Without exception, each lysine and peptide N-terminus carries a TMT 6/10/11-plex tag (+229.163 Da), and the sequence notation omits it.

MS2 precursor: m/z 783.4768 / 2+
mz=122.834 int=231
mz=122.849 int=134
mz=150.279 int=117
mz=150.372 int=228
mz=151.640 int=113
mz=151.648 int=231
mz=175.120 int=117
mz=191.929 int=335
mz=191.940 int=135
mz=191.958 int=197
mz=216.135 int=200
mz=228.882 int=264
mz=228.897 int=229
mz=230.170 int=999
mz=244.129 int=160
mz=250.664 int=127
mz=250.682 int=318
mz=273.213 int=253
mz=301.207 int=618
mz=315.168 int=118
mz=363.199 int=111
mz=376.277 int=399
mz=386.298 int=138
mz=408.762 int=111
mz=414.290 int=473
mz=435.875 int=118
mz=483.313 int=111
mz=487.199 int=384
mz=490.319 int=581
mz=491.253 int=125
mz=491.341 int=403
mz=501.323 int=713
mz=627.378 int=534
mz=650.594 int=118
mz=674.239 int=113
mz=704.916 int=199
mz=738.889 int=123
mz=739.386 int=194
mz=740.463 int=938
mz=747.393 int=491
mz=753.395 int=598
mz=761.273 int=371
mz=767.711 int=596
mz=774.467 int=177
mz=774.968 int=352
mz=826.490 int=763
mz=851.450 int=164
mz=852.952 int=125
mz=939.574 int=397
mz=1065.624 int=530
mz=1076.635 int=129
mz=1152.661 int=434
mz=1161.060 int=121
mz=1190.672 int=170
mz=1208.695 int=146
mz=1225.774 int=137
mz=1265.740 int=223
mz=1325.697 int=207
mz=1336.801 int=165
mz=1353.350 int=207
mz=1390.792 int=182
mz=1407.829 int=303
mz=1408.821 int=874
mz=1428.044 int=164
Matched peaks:
230.170 whole tag
273.213 a1
301.207 b1
376.277 y1
386.298 a2
414.290 b2
483.313 b3-H2O
490.319 y2
501.323 b3
627.378 y3
740.463 y4
774.467 p-H2O++
774.968 p-NH3++
826.490 b6
939.574 b7
1065.624 y7
1076.635 b8
1152.661 y8
1190.672 b9
1265.740 y9
Suggested sequence: ALSPLDIHNK 0.99
Modified residues: only the fixed ones
Formula: C65[13C]8H122N16[15N]2O19
Error: +3.0 ppm
Matched intensity: 47%
Cleavages seen: 7 of 9

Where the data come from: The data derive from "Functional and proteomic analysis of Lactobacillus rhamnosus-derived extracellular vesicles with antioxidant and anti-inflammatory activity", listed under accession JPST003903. organism=Lacticaseibacillus rhamnosus. The protease used was trypsin. Fragmentation technique: HCD.